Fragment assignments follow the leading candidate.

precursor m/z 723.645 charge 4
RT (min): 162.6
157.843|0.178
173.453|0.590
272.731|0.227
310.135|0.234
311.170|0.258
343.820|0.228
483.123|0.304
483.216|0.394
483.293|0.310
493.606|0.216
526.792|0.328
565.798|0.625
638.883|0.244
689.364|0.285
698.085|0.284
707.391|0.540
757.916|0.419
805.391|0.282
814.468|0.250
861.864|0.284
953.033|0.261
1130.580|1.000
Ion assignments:
311.170,b3-18
565.798,y10^2
707.391,y13^2
757.916,y14^2
814.468,y15^2
1130.580,y10
Rank 1: INTILQSAFFELTGIIPAEKANELMK (60%)
Observed mass: 2890.551 Da

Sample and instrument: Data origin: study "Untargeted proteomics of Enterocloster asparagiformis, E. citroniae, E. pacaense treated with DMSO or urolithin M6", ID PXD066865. The sample: material: cell lysate; treatment: vehicle (DMSO); time: 4 h. The protein sample was treated with trypsin for digestion. MS/MS acquired on Orbitrap Fusion.